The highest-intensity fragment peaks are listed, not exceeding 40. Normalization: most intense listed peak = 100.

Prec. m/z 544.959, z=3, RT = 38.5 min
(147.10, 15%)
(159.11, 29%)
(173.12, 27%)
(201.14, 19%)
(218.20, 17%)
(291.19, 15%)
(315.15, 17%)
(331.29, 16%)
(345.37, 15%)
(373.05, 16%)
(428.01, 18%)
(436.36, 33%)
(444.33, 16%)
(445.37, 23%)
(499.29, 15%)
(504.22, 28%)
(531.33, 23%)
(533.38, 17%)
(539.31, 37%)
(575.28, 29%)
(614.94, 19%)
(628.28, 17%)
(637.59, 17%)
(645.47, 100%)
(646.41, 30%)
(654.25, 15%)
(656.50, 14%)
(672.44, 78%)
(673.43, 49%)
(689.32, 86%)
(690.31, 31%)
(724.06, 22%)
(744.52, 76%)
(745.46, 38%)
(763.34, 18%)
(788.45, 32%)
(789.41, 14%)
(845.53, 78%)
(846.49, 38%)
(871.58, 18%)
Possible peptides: {"KEDMANVTVNSLLAK": "near certain"}
Modified residues: none
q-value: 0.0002
Organism: Ruminiclostridium cellulolyticum
Stretches of unproven order: K1-M4
Fragment annotation: 147.10: y1, 201.14: y2-17, 218.20: y2, 331.29: y3, 345.37: b6^2, 373.05: y7^2 or b3, 436.36: b8-18^2, 444.33: y4, 445.37: b8^2, 504.22: b4, 531.33: y5, 539.31: precursor-18^3, 575.28: b5, 645.47: y6, 646.41: y6 M+1, 689.32: b6, 690.31: b6 M+1, 744.52: y7, 745.46: y7 M+1, 788.45: b7, 789.41: b7 M+1, 845.53: y8, 846.49: y8 M+1

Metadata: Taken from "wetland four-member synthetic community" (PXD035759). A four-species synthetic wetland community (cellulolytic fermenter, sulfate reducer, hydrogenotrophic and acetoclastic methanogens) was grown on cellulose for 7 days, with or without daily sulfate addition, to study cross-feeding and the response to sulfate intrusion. Sample details: organism: Ruminiclostridium cellulolyticum + Desulfovibrio vulgaris + Methanospirillum hungatei + Methanosaeta concilii; strain: H10 + Hildenborough + JF-1 + GP6; material: cells (quad-culture cell pellet); medium: modified VM medium with 10 g/L cellulose. The digestion used trypsin. Fragmentation by HCD; spectra measured on LTQ Orbitrap Elite. Low-resolution MS/MS; allow 0.5 m/z on fragment masses.